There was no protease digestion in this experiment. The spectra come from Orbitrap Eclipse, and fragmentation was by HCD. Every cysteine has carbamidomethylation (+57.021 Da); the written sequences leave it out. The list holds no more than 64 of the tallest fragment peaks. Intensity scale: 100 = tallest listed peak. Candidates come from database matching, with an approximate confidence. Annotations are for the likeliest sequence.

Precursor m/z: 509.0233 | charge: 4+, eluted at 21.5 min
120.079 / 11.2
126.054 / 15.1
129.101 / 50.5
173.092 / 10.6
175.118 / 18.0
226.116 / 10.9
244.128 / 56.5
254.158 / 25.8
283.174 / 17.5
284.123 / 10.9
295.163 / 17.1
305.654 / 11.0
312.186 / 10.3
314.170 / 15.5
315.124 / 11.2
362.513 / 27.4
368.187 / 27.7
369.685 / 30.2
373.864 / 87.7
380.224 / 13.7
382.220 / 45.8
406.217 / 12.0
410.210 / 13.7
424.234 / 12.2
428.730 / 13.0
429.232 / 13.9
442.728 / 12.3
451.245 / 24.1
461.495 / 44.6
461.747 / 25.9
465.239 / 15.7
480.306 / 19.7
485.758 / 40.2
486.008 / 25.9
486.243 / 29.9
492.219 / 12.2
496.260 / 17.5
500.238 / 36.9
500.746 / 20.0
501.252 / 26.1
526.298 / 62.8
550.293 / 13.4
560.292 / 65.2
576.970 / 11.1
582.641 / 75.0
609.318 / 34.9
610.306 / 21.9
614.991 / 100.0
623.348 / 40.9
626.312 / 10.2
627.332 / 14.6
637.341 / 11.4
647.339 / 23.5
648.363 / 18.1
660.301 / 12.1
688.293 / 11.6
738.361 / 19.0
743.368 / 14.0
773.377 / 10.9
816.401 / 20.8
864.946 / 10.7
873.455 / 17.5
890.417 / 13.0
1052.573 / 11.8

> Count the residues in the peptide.
Peptide length = 19 residues.

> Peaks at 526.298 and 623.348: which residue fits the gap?
The separation is 97.050, consistent with proline (P) at residue mass 97.053.

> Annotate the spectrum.
244.128: y(2) +PQ
526.298: y(5) +PGK
623.348: y(6) +P
648.363: y(12)²⁺
254.158: b(2) +RP
382.220: b(3) +Q
496.260: b(5) +GG
610.306: b(6) +N
305.654: b(6)²⁺
738.361: b(7) +Q
369.685: b(7)²⁺
560.292: b(10)²⁺ +PQR
373.864: b(10)³⁺
406.217: b(11)³⁺ +P
226.116: y(2)-H2O
283.174: internal PGK

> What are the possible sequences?
RPQGGNQPQRPPPPPGKPQ
Confidence in the match: firm, 99%
Other possibilities: -